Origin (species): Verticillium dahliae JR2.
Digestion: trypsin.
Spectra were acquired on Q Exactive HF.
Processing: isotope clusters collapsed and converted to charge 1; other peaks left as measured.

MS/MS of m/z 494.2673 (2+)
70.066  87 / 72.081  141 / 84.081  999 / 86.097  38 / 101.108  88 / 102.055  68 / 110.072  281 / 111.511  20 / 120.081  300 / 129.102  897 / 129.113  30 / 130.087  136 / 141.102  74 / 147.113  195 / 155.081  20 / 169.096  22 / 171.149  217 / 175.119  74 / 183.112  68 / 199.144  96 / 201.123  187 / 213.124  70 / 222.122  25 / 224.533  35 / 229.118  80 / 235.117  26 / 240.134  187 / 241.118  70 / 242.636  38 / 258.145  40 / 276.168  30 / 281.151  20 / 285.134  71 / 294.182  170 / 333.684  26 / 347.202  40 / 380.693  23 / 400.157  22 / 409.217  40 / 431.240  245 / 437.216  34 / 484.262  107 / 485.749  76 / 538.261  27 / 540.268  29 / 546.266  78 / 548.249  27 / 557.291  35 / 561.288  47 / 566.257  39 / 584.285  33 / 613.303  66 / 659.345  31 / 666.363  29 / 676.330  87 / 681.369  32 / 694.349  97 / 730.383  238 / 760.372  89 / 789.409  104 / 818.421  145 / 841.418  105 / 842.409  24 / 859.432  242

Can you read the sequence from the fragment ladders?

Precursor at m/z 494.2673 and 2+, hence neutral mass 986.520 Da.

y ions in order from the C-terminus, measured from water plus a proton (19.018):
y1 147.113: +128.095 = K
y2 294.182: +147.069 = F
y3 431.240: +137.058 = H
y4 546.266: +115.026 = D
y5 659.345: +113.079 = L/I
y6 730.383: +71.038 = A
y7 859.432: +129.049 = E
Whole peptide (MH+) minus the last y ion: 128.10 = K

From a start of one proton (1.007), the b ions read from the N-terminal end:
b2 258.145: +257.138 = a mass that would fit E + K, or R + T
b? 557.291: +299.146 = a mass that would fit L/I + W
b? 694.349: +137.058 = H
b? 841.418: +147.069 = F
Beyond the last b ion, up to the whole peptide (MH+, less water): 128.10 = K

The spectrum matches KEALDHFK, whose calculated mass is 986.519 Da. Telling L from I takes more than these masses.

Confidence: 99%
Peak labels: 84.081 imm(K-NH3), 129.102 y1-H2O, 120.081 imm(F), 110.072 imm(H), 431.240 y3, 859.432 y7, 730.383 y6, 147.113 y1, 201.123 int(LD-CO), 240.134 b2-H2O, 294.182 y2, 130.087 y1-NH3, 841.418 b7, 694.349 b6, 101.108 a1, 676.330 b6-H2O, 229.118 int(LD), 546.266 y4, 485.749 p-NH3^2+, 285.134 int(HF), 213.124 b4-NH3^2+, 241.118 b2-NH3, 102.055 imm(E), 258.145 b2, 86.097 imm(L/I), 557.291 b5, 437.216 int(ALDH), 659.345 y5, 276.168 y2-H2O, 540.268 b5-NH3, 842.409 y7-NH3